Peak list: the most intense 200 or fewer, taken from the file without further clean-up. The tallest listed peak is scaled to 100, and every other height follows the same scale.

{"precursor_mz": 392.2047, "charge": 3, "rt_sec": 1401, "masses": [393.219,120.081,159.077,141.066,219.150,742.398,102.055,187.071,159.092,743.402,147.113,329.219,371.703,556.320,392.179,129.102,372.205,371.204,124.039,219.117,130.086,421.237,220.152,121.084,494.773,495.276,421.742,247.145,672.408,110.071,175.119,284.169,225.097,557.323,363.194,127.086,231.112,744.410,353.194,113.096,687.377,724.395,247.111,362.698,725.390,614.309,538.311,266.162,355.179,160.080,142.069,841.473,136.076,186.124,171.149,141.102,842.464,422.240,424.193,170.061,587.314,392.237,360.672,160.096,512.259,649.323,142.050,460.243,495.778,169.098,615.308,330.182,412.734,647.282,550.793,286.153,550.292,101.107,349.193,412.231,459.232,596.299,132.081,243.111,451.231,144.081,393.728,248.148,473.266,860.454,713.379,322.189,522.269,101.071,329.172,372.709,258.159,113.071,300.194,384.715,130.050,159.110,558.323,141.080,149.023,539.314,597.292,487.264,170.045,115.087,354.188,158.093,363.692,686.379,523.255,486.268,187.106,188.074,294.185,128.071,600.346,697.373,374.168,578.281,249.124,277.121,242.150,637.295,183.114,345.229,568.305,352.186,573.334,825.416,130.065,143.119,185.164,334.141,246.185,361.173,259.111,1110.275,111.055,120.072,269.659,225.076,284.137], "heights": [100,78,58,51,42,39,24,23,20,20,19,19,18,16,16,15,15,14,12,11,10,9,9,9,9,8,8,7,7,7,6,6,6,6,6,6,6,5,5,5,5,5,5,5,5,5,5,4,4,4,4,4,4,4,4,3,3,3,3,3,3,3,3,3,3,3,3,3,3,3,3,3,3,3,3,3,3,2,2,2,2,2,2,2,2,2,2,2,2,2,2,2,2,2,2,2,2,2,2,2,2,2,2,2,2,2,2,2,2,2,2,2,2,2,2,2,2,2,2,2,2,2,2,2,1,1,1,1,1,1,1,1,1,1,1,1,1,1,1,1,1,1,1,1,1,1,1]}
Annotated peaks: imm K = 101.107 | imm E = 102.055 | imm H = 110.071 | imm F = 120.081 | imm F isotope = 121.084 | y1-H2O = 129.102 | y1-NH3 = 130.086 | y1 = 147.113 | a2 = 159.077 | imm W = 159.092 | a2 isotope = 160.080 | imm W isotope = 160.096 | b2 = 187.071 | b2 isotope = 188.074 | int. FV-CO = 219.150 | int. FV-CO isotope = 220.152 | int. SH = 225.097 | int. FV = 247.145 | int. FV isotope = 248.148 | int. EF-CO = 249.124 | int. VW-CO = 258.159 | y2-H2O = 266.162 | y4-H2O²⁺ = 269.659 | int. EF = 277.121 | y2 = 284.169 | int. VW = 286.153 | y7³⁺ = 330.182 | b3 = 334.141 | y3-H2O = 353.194 | y5-H2O²⁺ = 362.698 | y5-NH3²⁺ = 363.194 | y5-NH3²⁺ isotope = 363.692 | y3 = 371.204 | y5²⁺ = 371.703 | int. WK[Carbamidomethyl] = 372.205 | y6-H2O²⁺ = 412.231 | y6²⁺ = 421.237 | y6²⁺ isotope = 421.742 | y6²⁺ 2nd isotope = 422.240 | int. WK[Carbamidomethyl]S = 459.232 | y7²⁺ = 494.773 | y7²⁺ isotope = 495.276 | y7²⁺ 2nd isotope = 495.778 | y4-H2O = 538.311 | y4-H2O isotope = 539.314 | y8-H2O²⁺ = 550.292 | y8-H2O²⁺ isotope = 550.793 | y4 = 556.320 | y4 isotope = 557.323 | y4 2nd isotope = 558.323 | y5-H2O = 724.395 | y5 = 742.398 | y5 isotope = 743.402 | y5 2nd isotope = 744.410 | y6 = 841.473
Top hit: GEFVWK[Carbamidomethyl]SHK (90%)
Modifications: carbamidomethylation on K6
Elemental formula: C55H79N15O14
Mass error: -0.7 ppm
Share of listed intensity explained: 58%
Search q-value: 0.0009
Protein match: Hemopexin (HPX, P02790)
Residues: 72-80
Organism: Homo sapiens
Precursor neutral mass: 1173.592 Da
Order not shown by the fragments: G1-E2

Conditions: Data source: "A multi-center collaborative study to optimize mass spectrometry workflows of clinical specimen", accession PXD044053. In terms of species, the sample is from Homo sapiens. Protease: trypsin. Frag. method: HCD.